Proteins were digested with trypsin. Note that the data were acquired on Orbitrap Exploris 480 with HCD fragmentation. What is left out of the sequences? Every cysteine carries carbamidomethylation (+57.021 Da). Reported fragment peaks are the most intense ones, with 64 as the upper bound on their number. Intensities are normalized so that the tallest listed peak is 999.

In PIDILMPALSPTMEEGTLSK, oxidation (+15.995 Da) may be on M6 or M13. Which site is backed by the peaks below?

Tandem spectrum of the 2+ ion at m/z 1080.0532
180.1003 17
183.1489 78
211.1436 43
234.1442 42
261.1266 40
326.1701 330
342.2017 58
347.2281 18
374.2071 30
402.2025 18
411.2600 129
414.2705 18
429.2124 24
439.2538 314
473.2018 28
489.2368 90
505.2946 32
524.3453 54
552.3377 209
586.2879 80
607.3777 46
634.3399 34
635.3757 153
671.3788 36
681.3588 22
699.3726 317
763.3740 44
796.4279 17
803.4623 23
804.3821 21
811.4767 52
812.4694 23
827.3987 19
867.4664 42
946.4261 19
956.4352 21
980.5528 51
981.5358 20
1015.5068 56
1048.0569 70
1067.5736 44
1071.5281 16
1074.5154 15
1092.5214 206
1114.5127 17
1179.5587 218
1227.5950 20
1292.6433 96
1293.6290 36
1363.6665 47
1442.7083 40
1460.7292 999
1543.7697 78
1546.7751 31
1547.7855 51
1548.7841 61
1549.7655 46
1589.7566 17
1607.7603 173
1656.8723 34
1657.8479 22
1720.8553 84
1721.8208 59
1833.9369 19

The residue carrying it is M6: PIDILM(ox)PALSPTMEEGTLSK. What is seen for b6 at 699.3726, y11 at 1179.5587 and y14 at 1460.7292 fits M6 and does not fit M13.

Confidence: near certain
Fragment assignments:
  183.1489 a2
  211.1436 b2
  234.1442 y2
  261.1266 int(LM(ox))
  326.1701 b3
  342.2017 int(IDI)
  347.2281 y3
  374.2071 int(ILM(ox))
  411.2600 a4
  429.2124 int(LM(ox)PA)
  439.2538 b4
  489.2368 int(DILM(ox))
  505.2946 y5
  524.3453 a5
  552.3377 b5
  634.3399 y6
  635.3757 b6-CH4SO
  671.3788 a6
  681.3588 b6-H2O
  699.3726 b6
  763.3740 y7
  796.4279 b7
  803.4623 b8-CH4SO
  804.3821 y15++
  867.4664 b8
  980.5528 b9
  1048.0569 prec-CH4SO++
  1067.5736 b10
  1071.5281 prec-NH3++
  1074.5154 y10-H2O
  1092.5214 y10
  1179.5587 y11
  1292.6433 y12
  1363.6665 y13
  1442.7083 y14-H2O
  1460.7292 y14
  1543.7697 y15-CH4SO
  1589.7566 y15-H2O
  1607.7603 y15
  1720.8553 y16
  1833.9369 y17